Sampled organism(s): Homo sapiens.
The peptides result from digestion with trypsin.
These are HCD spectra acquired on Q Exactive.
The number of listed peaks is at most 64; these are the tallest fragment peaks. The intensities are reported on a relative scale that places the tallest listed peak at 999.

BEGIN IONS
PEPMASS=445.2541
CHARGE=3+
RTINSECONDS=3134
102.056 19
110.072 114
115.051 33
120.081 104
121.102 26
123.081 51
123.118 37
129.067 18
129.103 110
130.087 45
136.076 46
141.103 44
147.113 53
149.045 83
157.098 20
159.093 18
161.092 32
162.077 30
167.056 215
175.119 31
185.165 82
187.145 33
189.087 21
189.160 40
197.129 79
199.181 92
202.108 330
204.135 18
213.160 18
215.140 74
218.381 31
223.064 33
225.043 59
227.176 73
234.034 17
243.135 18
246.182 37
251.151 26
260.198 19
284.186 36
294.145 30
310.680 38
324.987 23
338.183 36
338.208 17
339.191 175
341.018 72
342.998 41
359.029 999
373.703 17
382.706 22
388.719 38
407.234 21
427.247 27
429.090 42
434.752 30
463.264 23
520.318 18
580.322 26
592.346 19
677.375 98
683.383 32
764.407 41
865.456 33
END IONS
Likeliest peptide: ELLLTSPK[GG]YR
Posterior probability: 99%
Mods: a diglycine remnant of ubiquitin on K8
Chemical formula: C60H100N16O18
Explained intensity: 16%
Protein: Protein artemis (DCLRE1C, Q96SD1)
Protein positions: 67-76
Species: Homo sapiens
Observed mass: 1332.740 Da
Ions assigned:
102.056  a1
136.076  imm(Y)
175.119  y1
215.140  a2
243.135  b2
338.183  y2
338.208  b3-H2O
339.191  y4²⁺
373.703  y5-H2O²⁺
382.706  y5²⁺
580.322  y3
677.375  y4
764.407  y5
865.456  y6